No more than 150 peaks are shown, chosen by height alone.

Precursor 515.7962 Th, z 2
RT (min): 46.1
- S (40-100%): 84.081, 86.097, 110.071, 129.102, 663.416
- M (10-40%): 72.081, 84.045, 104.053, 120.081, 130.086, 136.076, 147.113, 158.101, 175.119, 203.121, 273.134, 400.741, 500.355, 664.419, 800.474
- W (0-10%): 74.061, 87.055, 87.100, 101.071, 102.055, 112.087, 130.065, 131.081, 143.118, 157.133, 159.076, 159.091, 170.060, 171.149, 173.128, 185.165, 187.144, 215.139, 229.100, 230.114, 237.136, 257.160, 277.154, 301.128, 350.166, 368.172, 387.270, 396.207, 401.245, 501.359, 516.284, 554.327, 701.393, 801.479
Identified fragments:
175.119: y1
387.270: y3
500.355: y4
663.416: y5
800.474: y6
400.741: y6²⁺
368.172: b3
257.160: y2-NH3
350.166: b3-H2O
203.121: a2
237.136: int. VH
273.134: int. HY-CO
277.154: int. YL
301.128: int. HY
72.081: immonium V
86.097: immonium L/I
104.053: immonium M
110.071: immonium H
112.087: immonium R-NH3
136.076: immonium Y
87.100: immonium L/I M+1
401.245: y6²⁺ M+1
501.359: y4 M+1
664.419: y5 M+1
801.479: y6 M+1
Interpretation: MVHYLLVR
Confidence: 0.99
PTMs: none; Precursor mass error: -1.5 ppm; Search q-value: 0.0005; Species: Arabidopsis thaliana; Observed mass: 1029.578 Da

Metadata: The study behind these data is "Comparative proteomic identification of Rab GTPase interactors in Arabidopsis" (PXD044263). Biological source: Arabidopsis thaliana. Sample details: strain: Col-0; material: roots; treatment: naphthyl acetic acid; dose: 5 µM; time: 3 days after treatment (17 days growth); medium: 0.3x Murashige and Skoog, 1% sucrose, liquid; extract: anti-GFP co-immunoprecipitation of crosslinked microsomes. Cleavage enzyme: trypsin. The mass spectrometer was Q Exactive.